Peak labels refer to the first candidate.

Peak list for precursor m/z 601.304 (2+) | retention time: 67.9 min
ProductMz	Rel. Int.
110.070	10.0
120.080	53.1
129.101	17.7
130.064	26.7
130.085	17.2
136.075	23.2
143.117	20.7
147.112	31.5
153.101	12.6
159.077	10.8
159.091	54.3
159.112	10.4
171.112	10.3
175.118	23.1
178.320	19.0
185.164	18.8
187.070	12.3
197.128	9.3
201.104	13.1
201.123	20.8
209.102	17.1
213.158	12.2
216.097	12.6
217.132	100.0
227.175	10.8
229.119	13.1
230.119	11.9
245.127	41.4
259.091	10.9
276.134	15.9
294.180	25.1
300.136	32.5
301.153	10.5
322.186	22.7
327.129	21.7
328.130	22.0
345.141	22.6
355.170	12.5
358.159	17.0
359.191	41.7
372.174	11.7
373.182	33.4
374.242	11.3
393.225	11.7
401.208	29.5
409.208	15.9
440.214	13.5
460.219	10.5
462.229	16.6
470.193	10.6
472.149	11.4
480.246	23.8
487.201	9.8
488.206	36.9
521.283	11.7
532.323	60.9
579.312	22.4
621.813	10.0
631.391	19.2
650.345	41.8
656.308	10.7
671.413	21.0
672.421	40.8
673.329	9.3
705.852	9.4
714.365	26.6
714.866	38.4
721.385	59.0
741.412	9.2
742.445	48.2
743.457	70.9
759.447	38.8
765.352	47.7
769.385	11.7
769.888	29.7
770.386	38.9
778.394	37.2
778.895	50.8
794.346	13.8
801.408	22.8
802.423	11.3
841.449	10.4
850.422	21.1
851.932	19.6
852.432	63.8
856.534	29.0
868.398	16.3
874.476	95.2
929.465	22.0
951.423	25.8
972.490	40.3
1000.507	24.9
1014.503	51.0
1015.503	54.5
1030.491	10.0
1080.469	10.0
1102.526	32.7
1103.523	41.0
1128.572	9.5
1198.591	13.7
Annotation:
* 175.12 = y1 +R
* 322.19 = y2 +F
* 532.32 = y4 +PI
* 631.39 = y5 +V
* 759.45 = y7 +GA
* 874.48 = y8 +D
* 1102.53 = y9 +C[Nethylmaleimide]
* 328.13 = b2 +VC[Nethylmaleimide]
* 300.14 = a2
* 120.08 = Imm-F
* 1103.52 = y9 13C
Interpretation: VC[Nethylmaleimide]DGAVPIFR
P(correct): 0.99
Explained intensity: 17%; Bond coverage: 7 of 9; Measured neutral mass: 1200.593 Da

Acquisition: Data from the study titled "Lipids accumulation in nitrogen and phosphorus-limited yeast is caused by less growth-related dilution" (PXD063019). Species listed for the study: Yarrowia lipolytica and Rhodotorula toruloides. Recorded for this sample: strain: IFO0880; material: cells; method: label-free data-dependent acquisition, Orbitrap Fusion Lumos. Enzyme: trypsin. Fragmentation: HCD.